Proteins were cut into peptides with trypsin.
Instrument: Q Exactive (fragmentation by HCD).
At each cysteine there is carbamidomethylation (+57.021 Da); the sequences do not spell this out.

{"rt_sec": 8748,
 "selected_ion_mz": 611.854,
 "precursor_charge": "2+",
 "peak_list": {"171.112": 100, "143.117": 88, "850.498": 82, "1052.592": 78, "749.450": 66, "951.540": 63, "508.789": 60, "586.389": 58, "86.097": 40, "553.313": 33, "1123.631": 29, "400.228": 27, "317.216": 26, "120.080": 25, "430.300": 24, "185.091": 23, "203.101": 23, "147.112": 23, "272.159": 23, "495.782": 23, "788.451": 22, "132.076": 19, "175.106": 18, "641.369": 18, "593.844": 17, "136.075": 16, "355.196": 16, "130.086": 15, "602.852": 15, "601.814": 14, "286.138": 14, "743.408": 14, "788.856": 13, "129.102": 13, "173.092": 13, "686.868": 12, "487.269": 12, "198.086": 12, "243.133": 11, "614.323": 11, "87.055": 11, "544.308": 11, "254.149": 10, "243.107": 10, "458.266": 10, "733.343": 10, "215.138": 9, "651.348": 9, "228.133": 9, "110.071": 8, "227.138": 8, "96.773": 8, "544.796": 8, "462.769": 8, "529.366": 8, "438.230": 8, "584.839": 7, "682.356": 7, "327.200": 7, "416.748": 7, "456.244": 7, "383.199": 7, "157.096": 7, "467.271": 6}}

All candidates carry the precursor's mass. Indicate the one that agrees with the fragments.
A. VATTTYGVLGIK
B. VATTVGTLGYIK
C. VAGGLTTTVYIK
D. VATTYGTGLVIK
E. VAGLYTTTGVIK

Option: A; peptide: VATTTYGVLGIK. Matched b and y ion counts: 12 for A, 7 for B, 5 for C, 8 for D and 5 for E.

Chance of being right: 99%
Fragment annotation: 86.097 [L/I immonium]; 129.102 [y(1)-H2O+]; 130.086 [y(1)-NH3+]; 136.075 [Y immonium]; 143.117 [a(2)+]; 147.112 [y(1)+]; 157.096 [internal GV]; 171.112 [b(2)+]; 173.092 [internal AT]; 175.106 [internal TT-CO]; 185.091 [internal TT-H2O]; 203.101 [internal TT]; 254.149 [b(3)-H2O+]; 272.159 [b(3)+]; 317.216 [y(3)+]; 327.200 [internal GVLG]; 355.196 [b(4)-H2O+]; 416.748 [y(8)-H2O++]; 430.300 [y(4)+]; 456.244 [b(5)-H2O+]; 467.271 [y(9)-H2O++]; 529.366 [y(5)+]; 553.313 [y(11)-H2O++]; 586.389 [y(6)+]; 602.852 [prec-H2O++]; 749.450 [y(7)+]; 850.498 [y(8)+]; 951.540 [y(9)+]; 1052.592 [y(10)+]; 1123.631 [y(11)+]